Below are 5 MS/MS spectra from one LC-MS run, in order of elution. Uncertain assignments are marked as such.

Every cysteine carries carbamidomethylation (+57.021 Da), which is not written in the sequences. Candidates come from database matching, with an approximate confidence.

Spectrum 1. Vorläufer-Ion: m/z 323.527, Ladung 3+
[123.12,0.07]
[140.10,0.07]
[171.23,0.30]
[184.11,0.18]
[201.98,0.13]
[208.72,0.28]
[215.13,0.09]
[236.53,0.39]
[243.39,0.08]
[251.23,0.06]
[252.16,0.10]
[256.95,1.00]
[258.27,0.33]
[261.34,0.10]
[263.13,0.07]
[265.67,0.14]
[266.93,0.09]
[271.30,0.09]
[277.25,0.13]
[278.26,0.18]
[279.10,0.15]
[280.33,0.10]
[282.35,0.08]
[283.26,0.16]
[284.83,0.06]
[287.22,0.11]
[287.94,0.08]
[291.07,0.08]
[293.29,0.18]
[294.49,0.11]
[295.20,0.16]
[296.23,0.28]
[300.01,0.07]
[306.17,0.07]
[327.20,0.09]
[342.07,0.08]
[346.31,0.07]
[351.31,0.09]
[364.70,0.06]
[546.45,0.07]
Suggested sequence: none found

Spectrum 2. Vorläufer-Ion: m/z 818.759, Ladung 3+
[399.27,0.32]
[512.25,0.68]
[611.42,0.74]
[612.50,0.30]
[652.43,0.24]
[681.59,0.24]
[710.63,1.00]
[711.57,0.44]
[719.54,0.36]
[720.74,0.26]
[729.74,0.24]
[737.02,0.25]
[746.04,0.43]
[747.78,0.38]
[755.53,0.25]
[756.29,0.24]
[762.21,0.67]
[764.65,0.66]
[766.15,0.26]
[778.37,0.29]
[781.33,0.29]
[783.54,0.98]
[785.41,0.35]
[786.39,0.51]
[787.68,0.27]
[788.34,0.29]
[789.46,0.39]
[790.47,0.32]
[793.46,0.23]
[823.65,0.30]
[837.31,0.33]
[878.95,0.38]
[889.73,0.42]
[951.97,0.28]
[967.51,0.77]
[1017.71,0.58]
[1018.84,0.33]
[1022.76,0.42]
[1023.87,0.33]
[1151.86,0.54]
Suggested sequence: unidentified

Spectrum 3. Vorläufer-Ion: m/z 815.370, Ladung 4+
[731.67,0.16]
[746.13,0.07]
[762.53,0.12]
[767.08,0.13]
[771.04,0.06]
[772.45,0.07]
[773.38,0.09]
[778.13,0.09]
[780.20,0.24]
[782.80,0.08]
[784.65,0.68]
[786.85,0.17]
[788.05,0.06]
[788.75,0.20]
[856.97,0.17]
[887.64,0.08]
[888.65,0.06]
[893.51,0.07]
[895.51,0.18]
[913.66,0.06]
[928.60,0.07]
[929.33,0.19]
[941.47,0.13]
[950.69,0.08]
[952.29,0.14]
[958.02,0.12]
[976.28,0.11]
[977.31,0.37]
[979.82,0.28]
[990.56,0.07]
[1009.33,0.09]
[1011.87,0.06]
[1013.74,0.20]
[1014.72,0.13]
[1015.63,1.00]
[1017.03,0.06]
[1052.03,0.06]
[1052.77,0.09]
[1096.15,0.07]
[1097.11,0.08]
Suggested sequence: unknown

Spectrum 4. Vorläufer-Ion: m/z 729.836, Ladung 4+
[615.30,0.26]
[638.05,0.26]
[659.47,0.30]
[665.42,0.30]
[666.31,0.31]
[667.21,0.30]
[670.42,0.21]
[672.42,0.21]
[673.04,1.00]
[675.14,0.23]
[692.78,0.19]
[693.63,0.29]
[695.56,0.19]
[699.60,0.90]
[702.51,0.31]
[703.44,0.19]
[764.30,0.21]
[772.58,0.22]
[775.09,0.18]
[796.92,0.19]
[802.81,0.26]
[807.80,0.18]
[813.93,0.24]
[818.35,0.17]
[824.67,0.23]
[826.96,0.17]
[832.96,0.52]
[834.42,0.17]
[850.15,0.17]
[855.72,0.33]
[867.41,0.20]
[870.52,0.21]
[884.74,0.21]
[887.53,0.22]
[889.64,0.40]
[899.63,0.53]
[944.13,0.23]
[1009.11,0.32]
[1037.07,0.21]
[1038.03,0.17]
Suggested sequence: not identified

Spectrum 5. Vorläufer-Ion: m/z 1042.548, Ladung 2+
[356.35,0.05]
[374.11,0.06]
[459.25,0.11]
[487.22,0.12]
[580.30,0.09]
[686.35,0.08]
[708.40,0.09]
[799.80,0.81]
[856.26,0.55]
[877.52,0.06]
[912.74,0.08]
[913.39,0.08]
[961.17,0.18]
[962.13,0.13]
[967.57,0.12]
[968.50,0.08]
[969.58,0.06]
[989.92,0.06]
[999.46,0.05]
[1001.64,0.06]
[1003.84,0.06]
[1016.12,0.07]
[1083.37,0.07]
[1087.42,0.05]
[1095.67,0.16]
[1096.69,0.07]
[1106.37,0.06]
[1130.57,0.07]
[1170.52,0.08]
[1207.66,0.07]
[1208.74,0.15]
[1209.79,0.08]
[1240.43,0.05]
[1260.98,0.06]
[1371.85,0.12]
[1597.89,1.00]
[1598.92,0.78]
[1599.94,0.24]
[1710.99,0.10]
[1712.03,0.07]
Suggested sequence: YPILPEYLQCVKELYR
Confidence in the match: near certain, 99%
Intensity explained: 77% | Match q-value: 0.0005
Matched peaks:
580.30 → y4
708.40 → y5 +K
967.57 → y7 +CV
1095.67 → y8 +Q
1208.74 → y9 +L
1371.85 → y10 +Y
686.35 → y10^2
1597.89 → y12 +PE
799.80 → y12^2
1710.99 → y13 +L
856.26 → y13^2
912.74 → y14^2 +I
961.17 → y15^2 +P
487.22 → b4
356.35 → b3-18
459.25 → a4
968.50 → y7 M+1
1096.69 → y8 M+1
1209.79 → y9 M+1
1598.92 → y12 M+1
1712.03 → y13 M+1

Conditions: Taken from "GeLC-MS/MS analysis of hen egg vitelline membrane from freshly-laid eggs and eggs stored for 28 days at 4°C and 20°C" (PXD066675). Sample source (organism): Gallus gallus. Conditions of this sample: strain: Lohmann Tradition laying hens; material: egg vitelline membrane; time: 28 days storage; treatment: storage at 4 °C. Digestion protease: trypsin. Measured on LTQ Orbitrap Velos. Fragment tolerance: 0.5 m/z.